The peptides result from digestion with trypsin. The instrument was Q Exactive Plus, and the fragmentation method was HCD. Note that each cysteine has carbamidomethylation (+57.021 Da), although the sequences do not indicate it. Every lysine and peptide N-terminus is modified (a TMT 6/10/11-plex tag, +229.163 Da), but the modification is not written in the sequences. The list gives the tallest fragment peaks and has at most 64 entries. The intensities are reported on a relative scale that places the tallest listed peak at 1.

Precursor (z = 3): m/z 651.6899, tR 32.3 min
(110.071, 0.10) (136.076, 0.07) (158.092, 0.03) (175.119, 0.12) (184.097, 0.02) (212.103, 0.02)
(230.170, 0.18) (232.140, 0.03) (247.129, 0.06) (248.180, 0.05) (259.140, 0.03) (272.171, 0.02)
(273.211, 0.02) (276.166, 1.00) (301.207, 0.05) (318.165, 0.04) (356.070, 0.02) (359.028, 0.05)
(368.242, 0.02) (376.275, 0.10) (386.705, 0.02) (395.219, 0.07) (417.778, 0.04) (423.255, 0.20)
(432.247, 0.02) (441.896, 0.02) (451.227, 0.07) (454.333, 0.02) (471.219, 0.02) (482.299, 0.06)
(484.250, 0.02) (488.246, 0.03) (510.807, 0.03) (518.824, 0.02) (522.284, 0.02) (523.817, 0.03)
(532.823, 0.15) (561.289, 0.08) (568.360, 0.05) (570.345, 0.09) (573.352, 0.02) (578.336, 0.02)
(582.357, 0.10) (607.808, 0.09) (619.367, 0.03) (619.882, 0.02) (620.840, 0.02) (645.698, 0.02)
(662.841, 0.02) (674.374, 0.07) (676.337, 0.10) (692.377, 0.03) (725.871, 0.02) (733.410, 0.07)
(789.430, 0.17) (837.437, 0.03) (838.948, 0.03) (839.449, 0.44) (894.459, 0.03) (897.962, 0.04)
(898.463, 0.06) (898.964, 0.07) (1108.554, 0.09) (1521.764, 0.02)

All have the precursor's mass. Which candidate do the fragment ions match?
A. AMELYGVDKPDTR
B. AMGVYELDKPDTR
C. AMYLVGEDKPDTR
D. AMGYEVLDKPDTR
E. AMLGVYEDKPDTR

AMELYGVDKPDTR (A).

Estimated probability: 99%
Interpreted peaks: {"136.076": "Y immonium", "158.092": "y1-NH3", "175.119": "y1", "230.170": "whole tag", "259.140": "y2-NH3", "273.211": "a1", "276.166": "y2", "301.207": "b1", "423.255": "y5²⁺", "432.247": "b2", "471.219": "y4-NH3", "488.246": "y4", "561.289": "b3", "570.345": "internal-DKP", "674.374": "b4", "733.410": "b9²⁺", "837.437": "b5", "839.449": "b11²⁺", "894.459": "b6", "1108.554": "b8"}